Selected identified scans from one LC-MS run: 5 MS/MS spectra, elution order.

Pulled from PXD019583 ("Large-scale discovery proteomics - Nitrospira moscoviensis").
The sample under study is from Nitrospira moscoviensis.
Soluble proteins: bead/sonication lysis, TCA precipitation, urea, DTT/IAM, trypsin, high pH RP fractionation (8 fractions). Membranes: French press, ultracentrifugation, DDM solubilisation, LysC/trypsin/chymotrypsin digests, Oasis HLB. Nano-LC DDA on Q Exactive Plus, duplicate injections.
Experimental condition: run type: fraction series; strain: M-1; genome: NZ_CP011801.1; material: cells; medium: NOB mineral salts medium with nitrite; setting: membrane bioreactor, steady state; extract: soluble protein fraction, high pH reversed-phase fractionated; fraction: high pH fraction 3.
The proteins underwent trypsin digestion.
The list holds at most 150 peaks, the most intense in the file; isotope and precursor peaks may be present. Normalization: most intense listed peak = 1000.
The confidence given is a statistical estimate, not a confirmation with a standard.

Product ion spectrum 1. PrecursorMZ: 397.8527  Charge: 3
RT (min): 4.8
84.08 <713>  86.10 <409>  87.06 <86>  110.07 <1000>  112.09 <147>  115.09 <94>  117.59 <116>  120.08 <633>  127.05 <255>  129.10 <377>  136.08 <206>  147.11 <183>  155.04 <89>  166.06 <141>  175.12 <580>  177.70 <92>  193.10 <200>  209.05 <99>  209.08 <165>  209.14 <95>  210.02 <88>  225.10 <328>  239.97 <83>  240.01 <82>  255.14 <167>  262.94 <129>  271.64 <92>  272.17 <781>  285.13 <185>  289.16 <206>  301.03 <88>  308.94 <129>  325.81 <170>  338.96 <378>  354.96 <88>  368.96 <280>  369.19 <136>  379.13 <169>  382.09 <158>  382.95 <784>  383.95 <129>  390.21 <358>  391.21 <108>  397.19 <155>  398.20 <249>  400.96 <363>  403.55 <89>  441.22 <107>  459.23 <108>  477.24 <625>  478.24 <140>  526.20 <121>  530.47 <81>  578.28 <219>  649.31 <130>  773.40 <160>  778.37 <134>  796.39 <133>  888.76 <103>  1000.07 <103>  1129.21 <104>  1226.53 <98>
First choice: GNSHFATSTNR
Confidence in the match: near certain
Lower-ranked matches: none found
Peak annotations: 175.12 (y1), 289.16 (y2), 390.21 (y3), 477.24 (y4), 578.28 (y5), 649.31 (y6), 796.39 (y7), 459.23 (y4-H2O), 778.37 (y7-H2O), 155.04 (b2-NH3), 379.13 (b4-NH3), 526.20 (b5-NH3), 87.06 (Imm-N), 110.07 (Imm-H), 112.09 (Imm-R-NH3), 120.08 (Imm-F), 391.21 (y3 iso1), 478.24 (y4 iso1)

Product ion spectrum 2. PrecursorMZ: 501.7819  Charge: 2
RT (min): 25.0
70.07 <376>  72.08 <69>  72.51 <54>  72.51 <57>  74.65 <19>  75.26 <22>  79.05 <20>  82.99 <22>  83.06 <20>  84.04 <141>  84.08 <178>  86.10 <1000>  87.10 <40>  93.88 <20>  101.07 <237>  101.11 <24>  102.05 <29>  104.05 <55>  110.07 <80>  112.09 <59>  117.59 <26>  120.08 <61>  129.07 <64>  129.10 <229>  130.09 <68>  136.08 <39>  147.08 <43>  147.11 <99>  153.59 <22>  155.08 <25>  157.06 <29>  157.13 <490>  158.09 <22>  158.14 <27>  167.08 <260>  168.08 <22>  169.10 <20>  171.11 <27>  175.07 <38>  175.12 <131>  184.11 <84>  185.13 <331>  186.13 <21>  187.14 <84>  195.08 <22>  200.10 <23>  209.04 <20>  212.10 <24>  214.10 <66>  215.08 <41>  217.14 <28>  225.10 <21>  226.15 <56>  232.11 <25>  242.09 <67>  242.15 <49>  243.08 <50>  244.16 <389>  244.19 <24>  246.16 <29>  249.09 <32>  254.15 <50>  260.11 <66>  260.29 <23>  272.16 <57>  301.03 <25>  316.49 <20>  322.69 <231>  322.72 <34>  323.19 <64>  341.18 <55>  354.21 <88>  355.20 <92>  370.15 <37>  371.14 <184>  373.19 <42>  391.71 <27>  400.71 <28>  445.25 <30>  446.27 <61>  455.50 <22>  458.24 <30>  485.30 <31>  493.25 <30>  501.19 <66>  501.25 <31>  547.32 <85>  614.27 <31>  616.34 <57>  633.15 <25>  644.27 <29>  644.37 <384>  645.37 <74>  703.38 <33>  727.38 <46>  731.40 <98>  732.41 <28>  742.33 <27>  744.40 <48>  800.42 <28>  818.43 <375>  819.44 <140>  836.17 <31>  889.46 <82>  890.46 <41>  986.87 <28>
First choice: LASSPTSLAR
Confidence in the match: near certain
Lower-ranked matches: none found
Peak annotations: 175.12 (y1), 246.16 (y2), 446.27 (y4), 547.32 (y5), 644.37 (y6), 322.69 (y6²⁺), 731.40 (y7), 818.43 (y8), 185.13 (b2), 272.16 (b3), 158.09 (y1-NH3), 800.42 (y8-H2O), 400.71 (y8-H2O²⁺), 254.15 (b3-H2O), 341.18 (b4-H2O), 157.13 (a2), 244.16 (a3), 147.08 (int(SS-CO)), 157.06 (int(SS-H2O)), 175.07 (int(SS)), 70.07 (Imm-P), 86.10 (Imm-L/I), 112.09 (Imm-R-NH3), 87.10 (Imm-L/I iso1), 158.14 (a2 iso1), 186.13 (b2 iso1), 323.19 (y6²⁺ iso1), 645.37 (y6 iso1), 732.41 (y7 iso1), 819.44 (y8 iso1)

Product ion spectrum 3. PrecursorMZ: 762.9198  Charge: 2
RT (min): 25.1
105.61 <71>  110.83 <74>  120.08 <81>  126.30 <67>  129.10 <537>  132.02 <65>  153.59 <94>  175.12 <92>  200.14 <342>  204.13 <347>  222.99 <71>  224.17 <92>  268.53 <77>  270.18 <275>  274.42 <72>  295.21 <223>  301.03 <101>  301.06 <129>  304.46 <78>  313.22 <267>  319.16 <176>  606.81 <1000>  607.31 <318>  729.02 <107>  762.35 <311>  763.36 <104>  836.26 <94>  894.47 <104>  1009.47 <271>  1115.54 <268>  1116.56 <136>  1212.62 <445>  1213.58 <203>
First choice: AKLPPSGQSQLVDGK
Confidence in the match: very likely
Lower-ranked matches: none found
Peak annotations: 204.13 (y2), 319.16 (y3), 1212.62 (y12), 606.81 (y12²⁺), 200.14 (b2), 313.22 (b3), 129.10 (y1-H2O), 295.21 (b3-H2O), 607.31 (y12²⁺ iso1)

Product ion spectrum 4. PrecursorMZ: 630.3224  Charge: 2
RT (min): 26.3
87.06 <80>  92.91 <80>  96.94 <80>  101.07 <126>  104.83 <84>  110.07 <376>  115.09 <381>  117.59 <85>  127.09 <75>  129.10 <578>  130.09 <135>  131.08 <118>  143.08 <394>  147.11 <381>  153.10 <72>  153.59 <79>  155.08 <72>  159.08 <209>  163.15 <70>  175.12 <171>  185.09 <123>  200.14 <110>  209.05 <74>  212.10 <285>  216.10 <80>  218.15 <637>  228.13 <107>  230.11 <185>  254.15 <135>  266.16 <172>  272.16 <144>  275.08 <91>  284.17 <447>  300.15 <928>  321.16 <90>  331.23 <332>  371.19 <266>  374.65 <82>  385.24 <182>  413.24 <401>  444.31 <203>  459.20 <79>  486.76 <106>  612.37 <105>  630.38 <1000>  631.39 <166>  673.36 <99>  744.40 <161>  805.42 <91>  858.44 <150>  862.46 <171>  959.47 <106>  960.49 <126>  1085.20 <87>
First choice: AASATNAFEIHK
Confidence in the match: near certain
Lower-ranked matches: none found
Peak annotations: 147.11 (y1), 284.17 (y2), 673.36 (y5), 744.40 (y6), 858.44 (y7), 959.47 (y8), 143.08 (b2), 230.11 (b3), 129.10 (y1-H2O), 130.09 (y1-NH3), 266.16 (y2-H2O), 212.10 (b3-H2O), 115.09 (a2), 87.06 (Imm-N), 110.07 (Imm-H)

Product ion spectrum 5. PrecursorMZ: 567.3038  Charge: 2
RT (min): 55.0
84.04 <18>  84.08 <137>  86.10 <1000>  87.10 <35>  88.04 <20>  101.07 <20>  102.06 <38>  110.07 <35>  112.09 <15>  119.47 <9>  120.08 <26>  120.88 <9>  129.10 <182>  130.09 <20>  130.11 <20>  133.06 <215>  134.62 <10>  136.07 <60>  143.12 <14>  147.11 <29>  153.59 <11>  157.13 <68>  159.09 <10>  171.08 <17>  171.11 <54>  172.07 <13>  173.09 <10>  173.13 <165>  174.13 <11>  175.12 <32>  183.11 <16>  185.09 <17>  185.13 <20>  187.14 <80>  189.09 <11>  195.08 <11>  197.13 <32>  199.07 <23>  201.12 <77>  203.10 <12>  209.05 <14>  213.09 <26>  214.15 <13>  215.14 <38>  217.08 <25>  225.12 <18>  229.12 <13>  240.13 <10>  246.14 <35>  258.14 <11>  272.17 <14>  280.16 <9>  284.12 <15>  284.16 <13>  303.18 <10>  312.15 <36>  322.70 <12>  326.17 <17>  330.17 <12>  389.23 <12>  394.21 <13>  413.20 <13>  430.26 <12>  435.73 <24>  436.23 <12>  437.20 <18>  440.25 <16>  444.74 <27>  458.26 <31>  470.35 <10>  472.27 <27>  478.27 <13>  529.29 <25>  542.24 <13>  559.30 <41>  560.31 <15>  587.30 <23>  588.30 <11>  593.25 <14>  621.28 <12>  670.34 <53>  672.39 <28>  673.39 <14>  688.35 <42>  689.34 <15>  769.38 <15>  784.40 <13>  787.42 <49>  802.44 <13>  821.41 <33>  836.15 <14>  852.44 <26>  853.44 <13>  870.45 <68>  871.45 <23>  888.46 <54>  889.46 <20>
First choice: SLKETLDTLGG
Confidence in the match: near certain
Lower-ranked matches: none found
Peak annotations: 133.06 (y2), 246.14 (y3), 201.12 (b2), 458.26 (b4), 559.30 (b5), 672.39 (b6), 787.42 (b7), 394.21 (b7²⁺), 888.46 (b8), 444.74 (b8²⁺), 183.11 (b2-H2O), 440.25 (b4-H2O), 870.45 (b8-H2O), 435.73 (b8-H2O²⁺), 173.13 (a2), 430.26 (a4), 143.12 (int(LG-CO)), 171.11 (int(LG)), 187.14 (int(TL-CO)), 189.09 (int(DT-CO)), 197.13 (int(TL-H2O)), 199.07 (int(DT-H2O)), 215.14 (int(TL)), 217.08 (int(DT)), 229.12 (int(LD)), 240.13 (int(KE-H2O)), 258.14 (int(KE)), 472.27 (int(LKET)), 84.04 (Imm-E-H2O), 84.08 (Imm-K-NH3), 86.10 (Imm-L/I), 88.04 (Imm-D), 102.06 (Imm-E), 87.10 (Imm-L/I iso1), 174.13 (a2 iso1), 436.23 (b8-H2O²⁺ iso1), 560.31 (b5 iso1), 871.45 (b8-H2O iso1), 889.46 (b8 iso1)